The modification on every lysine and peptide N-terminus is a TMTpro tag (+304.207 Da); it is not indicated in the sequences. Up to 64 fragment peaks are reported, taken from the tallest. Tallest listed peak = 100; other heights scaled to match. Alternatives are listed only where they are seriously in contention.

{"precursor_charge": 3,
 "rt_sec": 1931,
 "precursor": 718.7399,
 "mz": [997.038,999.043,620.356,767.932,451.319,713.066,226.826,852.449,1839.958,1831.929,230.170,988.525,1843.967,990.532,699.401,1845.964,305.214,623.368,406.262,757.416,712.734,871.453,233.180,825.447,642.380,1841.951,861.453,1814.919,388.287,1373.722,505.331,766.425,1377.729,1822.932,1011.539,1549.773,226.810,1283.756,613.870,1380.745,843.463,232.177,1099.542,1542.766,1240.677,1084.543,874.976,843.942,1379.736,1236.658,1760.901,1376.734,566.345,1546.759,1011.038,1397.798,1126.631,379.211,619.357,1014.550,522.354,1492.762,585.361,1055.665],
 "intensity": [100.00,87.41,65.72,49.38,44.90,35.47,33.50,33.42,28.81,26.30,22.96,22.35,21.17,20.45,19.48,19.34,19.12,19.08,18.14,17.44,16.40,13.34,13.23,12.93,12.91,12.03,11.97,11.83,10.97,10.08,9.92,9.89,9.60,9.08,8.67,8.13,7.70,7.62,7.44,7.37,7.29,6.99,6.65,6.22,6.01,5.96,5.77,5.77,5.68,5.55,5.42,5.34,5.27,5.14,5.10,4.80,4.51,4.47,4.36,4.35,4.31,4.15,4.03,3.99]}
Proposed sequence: TVDHNGGNKGDK (99%)
Modifications: only the fixed ones; Molecular formula: C73[13C]21H155N21[15N]6O29; Bond coverage: 11 of 11; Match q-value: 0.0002; Measured neutral mass: 2153.198 Da
Annotation: whole tag = 305.214, b4²⁺ = 379.211, b1 = 406.262, y1 = 451.319, b2 = 505.331, y2 = 566.345, y5²⁺ = 585.361, y6²⁺ = 613.870, b3 = 620.356, y3 = 623.368, y7²⁺ = 642.380, y8²⁺ = 699.401, parent-H2O³⁺ = 712.734, parent-NH3³⁺ = 713.066, b4 = 757.416, b9²⁺ = 766.425, y9²⁺ = 767.932, y10²⁺ = 825.447, a5 = 843.463, b11-NH3²⁺ = 843.942, b11²⁺ = 852.449, b5 = 871.453, y11²⁺ = 874.976, y4 = 1055.665, b8 = 1099.542, y7 = 1283.756, y8 = 1397.798

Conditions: Sample organism: Bdellovibrio bacteriovorus HD100. Sample conditions: strain: HD100 and K-12 MG1655; material: cell pellet; genotype: wild type; medium: Ca/HEPES buffer. Protein cleavage by trypsin. Measured on Orbitrap Fusion Lumos.